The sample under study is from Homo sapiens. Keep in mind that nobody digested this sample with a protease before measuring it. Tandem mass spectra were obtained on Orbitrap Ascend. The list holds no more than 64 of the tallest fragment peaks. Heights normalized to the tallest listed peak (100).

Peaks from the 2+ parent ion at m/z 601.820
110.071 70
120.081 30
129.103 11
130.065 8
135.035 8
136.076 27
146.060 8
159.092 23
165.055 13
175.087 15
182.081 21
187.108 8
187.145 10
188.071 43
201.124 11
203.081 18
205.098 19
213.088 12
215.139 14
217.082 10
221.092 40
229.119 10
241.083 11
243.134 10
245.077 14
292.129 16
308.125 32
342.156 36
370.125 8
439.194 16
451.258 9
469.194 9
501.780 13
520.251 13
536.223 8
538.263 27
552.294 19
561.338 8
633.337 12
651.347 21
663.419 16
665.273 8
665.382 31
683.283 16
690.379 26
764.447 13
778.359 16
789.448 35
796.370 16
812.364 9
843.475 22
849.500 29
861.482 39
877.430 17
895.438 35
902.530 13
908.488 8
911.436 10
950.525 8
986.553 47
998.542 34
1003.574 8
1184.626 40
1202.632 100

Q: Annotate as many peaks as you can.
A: 205.10 y1 +W, 342.16 y2 +H, 552.29 y4 +PL, 665.38 y5 +L, 764.45 y6 +V, 451.26 y7²⁺ +H, 501.78 y8²⁺ +T, 439.19 b4, 538.26 b5 +V, 651.35 b6 +L, 861.48 b8 +PL, 998.54 b9 +H, 520.25 b5-H2O, 633.34 b6-H2O, 843.48 b8-H2O, 1202.63 precursor, 110.07 immonium H, 159.09 immonium W

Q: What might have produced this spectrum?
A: EATHVLPLHW [almost certain]